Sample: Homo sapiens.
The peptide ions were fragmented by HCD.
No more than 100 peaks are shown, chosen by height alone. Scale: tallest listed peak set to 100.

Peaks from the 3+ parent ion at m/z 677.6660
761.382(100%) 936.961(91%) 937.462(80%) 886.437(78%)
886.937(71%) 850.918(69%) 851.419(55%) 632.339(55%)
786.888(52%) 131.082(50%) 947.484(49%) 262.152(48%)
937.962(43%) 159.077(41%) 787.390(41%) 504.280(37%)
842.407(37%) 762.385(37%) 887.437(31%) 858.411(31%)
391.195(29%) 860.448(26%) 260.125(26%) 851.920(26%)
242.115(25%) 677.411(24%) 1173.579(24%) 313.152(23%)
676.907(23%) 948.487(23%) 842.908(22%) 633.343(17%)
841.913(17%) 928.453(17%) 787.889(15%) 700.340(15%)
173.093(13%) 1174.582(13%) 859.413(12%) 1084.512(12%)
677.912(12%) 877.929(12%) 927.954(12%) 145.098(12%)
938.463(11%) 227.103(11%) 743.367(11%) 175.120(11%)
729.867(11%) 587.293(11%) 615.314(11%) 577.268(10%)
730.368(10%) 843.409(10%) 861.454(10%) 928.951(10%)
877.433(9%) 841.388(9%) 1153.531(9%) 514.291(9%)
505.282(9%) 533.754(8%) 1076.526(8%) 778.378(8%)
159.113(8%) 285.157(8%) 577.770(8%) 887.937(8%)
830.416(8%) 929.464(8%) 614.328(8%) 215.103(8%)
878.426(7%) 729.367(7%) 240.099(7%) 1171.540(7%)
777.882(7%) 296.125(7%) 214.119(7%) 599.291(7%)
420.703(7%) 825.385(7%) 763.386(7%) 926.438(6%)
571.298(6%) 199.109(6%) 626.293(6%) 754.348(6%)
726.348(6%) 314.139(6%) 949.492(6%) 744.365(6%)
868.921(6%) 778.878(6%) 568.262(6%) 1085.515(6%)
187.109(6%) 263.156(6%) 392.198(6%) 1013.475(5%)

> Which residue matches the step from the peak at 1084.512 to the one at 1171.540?
The observed gap, 87.028, agrees with the residue mass of serine (S), 87.032.

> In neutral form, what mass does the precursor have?
It is 2029.976 Da, since (m/z − 1.00728) × 3 gives that value.

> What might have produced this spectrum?
SATAQNREPESVEQLESR, probability 99%

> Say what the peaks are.
131.082 = a2 | 145.098 = internal-AT-CO | 159.077 = b2 | 159.113 = internal-SV-CO | 173.093 = internal-AT | 175.120 = y1 | 187.109 = internal-SV | 199.109 = internal-EP-CO | 227.103 = internal-EP | 242.115 = b3-H2O | 260.125 = b3 | 262.152 = y2 | 263.156 = y2 M+1 | 313.152 = b4-H2O | 391.195 = y3 | 392.198 = y3 M+1 | 420.703 = b8-H2O++ | 504.280 = y4 | 505.282 = y4 M+1 | 533.754 = b10-H2O++ | 577.268 = b11-H2O++ | 577.770 = b11-H2O++ M+1 | 587.293 = y10++ | 614.328 = y5-H2O | 615.314 = y5-NH3 | 632.339 = y5 | 633.343 = y5 M+1 | 729.367 = b7 | 729.867 = y12++ | 730.368 = y12++ M+1 | 743.367 = y6-H2O | 744.365 = y6-H2O M+1 | 761.382 = y6 | 762.385 = y6 M+1 | 763.386 = y6 M+2 | 777.882 = y13-H2O++ | 778.378 = y13-NH3++ | 778.878 = y13-NH3++ M+1 | 786.888 = y13++ | 787.390 = y13++ M+1 | 787.889 = y13++ M+2 | 830.416 = a8 | 841.388 = b8-NH3 | 841.913 = y14-H2O++ | 842.407 = y14-NH3++ | 842.908 = y14-NH3++ M+1 | 843.409 = y14-NH3++ M+2 | 850.918 = y14++ | 851.419 = y14++ M+1 | 851.920 = y14++ M+2 | 858.411 = b8 | 859.413 = b8 M+1 | 860.448 = y7 | 861.454 = y7 M+1 | 877.433 = y15-H2O++ | 877.929 = y15-NH3++ | 878.426 = y15-NH3++ M+1 | 886.437 = y15++ | 886.937 = y15++ M+1 | 887.437 = y15++ M+2 | 887.937 = y15++ M+3 | 927.954 = y16-H2O++ | 928.453 = y16-NH3++ | 928.951 = y16-NH3++ M+1 | 936.961 = y16++ | 937.462 = y16++ M+1 | 937.962 = y16++ M+2 | 938.463 = y16++ M+3 | 947.484 = y8 | 948.487 = y8 M+1 | 949.492 = y8 M+2 | 1076.526 = y9 | 1084.512 = b10 | 1085.515 = b10 M+1 | 1153.531 = b11-H2O | 1171.540 = b11 | 1173.579 = y10 | 1174.582 = y10 M+1

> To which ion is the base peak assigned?
m/z 761.382 represents y6, namely the last 6 residues (EQLESR), charge 1+.